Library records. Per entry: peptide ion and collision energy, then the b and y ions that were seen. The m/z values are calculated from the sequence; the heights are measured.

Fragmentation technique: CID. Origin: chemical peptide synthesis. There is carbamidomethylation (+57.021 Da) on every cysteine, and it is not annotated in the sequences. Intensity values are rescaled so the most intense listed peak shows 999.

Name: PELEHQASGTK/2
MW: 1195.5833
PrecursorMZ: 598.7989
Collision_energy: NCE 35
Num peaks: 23
227.103 480 b2
248.160 40 y2
305.182 70 y3
340.187 220 b3
364.688 120 y7²⁺
392.214 230 y4
429.209 20 y8²⁺
463.251 330 y5
469.229 360 b4
485.751 490 y9²⁺
525.746 70 b10²⁺
550.273 450 y10²⁺
591.310 519 y6
606.288 140 b5
728.369 999 y7
734.347 170 b6
805.384 210 b7
857.411 519 y8
892.416 100 b8
949.437 70 b9
970.495 959 y9
1050.485 160 b10
1099.538 180 y10

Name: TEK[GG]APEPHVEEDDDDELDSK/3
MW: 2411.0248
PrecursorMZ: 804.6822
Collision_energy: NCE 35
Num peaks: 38
234.145 20 y2
349.172 10 y3
353.666 10 y6²⁺
411.180 20 y7²⁺
462.256 50 y4
468.693 20 y8²⁺
473.235 170 b3
502.743 50 b8²⁺
526.207 40 y9²⁺
544.273 200 b4
552.278 210 b9²⁺
591.298 40 y5
616.799 20 b10²⁺
641.325 20 b5
681.320 30 b11²⁺
704.784 40 y12²⁺
706.325 40 y6
738.834 70 b12²⁺
770.368 230 b6
773.313 90 y13²⁺
796.347 30 b13²⁺
821.352 50 y7
821.839 500 y14²⁺
853.861 20 b14²⁺
911.374 30 b15²⁺
934.887 999 y16²⁺
936.379 110 y8
970.406 799 y17²⁺
975.895 30 b16²⁺
1004.480 20 b8
1032.438 30 b17²⁺
1051.406 30 y9
1089.951 120 b18²⁺
1091.475 430 y18²⁺
1133.467 10 b19²⁺
1180.449 50 y10
1309.491 90 y11
1408.560 80 y12

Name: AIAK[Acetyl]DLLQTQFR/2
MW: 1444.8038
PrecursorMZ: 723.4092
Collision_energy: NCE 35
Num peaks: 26
256.166 30 b3
322.187 400 y2
327.695 10 b6²⁺
384.237 20 b7²⁺
426.271 140 b4
450.246 410 y3
498.790 10 b9²⁺
541.298 160 b5
551.294 999 y4
562.819 20 b10²⁺
595.830 270 y9²⁺
631.349 589 y10²⁺
636.353 160 b11²⁺
654.382 350 b6
679.352 809 y5
687.891 70 y11²⁺
767.466 549 b7
792.436 490 y6
895.525 639 b8
905.520 280 y7
996.572 360 b9
1020.547 639 y8
1124.631 410 b10
1190.653 90 y9
1261.690 130 y10
1271.699 190 b11

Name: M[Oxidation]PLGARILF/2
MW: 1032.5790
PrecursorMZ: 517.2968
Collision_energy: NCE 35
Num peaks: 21
166.086 123 y1
245.095 292 b2
279.170 92 y2
310.200 31 y5²⁺
321.673 31 b6²⁺
358.180 400 b3
378.215 230 b7²⁺
392.254 15 y3
395.253 61 y7²⁺
415.201 46 b4
434.757 999 b8²⁺
443.779 123 y8²⁺
486.238 31 b5
548.355 77 y4
619.393 108 y5
642.339 61 b6
676.414 983 y6
755.423 200 b7
789.498 369 y7
868.507 138 b8
886.551 92 y8

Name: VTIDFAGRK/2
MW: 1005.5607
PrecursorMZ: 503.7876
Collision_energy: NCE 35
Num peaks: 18
147.113 10 y1
201.123 220 b2
289.674 130 y5²⁺
303.214 30 y2
314.207 20 b3
347.188 70 y6²⁺
360.235 170 y3
403.730 999 y7²⁺
429.234 280 b4
431.272 280 y4
454.253 679 y8²⁺
576.303 20 b5
578.341 629 y5
647.340 20 b6
693.368 579 y6
806.452 430 y7
860.462 110 b8
907.500 40 y8

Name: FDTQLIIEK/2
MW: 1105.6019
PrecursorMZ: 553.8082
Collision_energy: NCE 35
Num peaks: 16
263.103 461 b2
276.155 192 y2
364.150 115 b3
389.239 653 y3
422.761 269 y7²⁺
480.274 77 y8²⁺
492.209 115 b4
502.324 500 y4
605.293 230 b5
615.408 538 y5
718.377 346 b6
743.466 230 y6
831.461 154 b7
844.514 999 y7
959.541 192 y8
960.504 192 b8

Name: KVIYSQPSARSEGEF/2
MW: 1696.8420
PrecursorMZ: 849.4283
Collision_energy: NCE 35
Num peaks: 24
341.255 40 b3
452.250 20 b8²⁺
504.318 70 b4
565.819 10 b10²⁺
591.350 40 b5
673.857 140 b12²⁺
702.367 190 b13²⁺
719.409 210 b6
724.326 50 y6
735.847 10 y13²⁺
766.889 330 b14²⁺
795.363 30 y7
816.461 20 b7
882.395 40 y8
903.493 20 b8
974.531 20 b9
979.448 999 y9
1107.506 110 y10
1130.632 40 b10
1194.539 330 y11
1217.664 10 b11
1357.602 270 y12
1470.686 190 y13
1569.754 60 y14